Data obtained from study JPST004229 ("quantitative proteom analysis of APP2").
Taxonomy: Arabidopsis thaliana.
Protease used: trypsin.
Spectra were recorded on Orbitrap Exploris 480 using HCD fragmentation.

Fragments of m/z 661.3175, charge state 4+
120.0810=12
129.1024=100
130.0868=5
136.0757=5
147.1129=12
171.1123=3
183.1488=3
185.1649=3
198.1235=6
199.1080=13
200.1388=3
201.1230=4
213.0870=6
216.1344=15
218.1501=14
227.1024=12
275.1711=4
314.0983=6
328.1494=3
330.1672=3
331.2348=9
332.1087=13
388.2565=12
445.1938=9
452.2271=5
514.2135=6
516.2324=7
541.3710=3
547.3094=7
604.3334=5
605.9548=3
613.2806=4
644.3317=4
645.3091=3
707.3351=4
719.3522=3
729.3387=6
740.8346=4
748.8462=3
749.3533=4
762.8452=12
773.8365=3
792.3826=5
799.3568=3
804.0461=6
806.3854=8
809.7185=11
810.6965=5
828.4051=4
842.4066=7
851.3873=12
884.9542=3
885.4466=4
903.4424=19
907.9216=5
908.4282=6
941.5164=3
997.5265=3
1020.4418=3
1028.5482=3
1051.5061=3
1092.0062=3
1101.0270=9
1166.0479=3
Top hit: SKPETGEVIGVFESLQPSDTDLGAK and a calcium ion in place of two protons (+37.947 Da), position not fixed by the fragments
Probability: 90%
Measured neutral mass: 2641.241 Da
Fragment assignments:
mz,ion
129.1024,y1-H2O
903.4424,y9
216.1344,b2
218.1501,y2
199.1080,b2-NH3
332.1087,int(DTD)
388.2565,y4
120.0810,imm F
851.3873,y16^2+
147.1129,y1
1101.0270,y21^2+
445.1938,int(DTDL)
806.3854,y8
729.3387,b7
908.4282,y17^2+ isotope
514.2135,int(PETGE)
314.0983,int(DTD-H2O)
198.1235,b2-H2O
130.0868,y1-NH3
907.9216,y17^2+
604.3334,y6
452.2271,y9^2+
828.4051,b8
740.8346,b14-H2O^2+
613.2806,int(PETGEV)
275.1711,y3
885.4466,y9-H2O
201.1230,y2-NH3
1092.0062,y21-H2O^2+
328.1494,int(PET)
719.3522,y7
200.1388,y2-H2O
330.1672,int(TDL)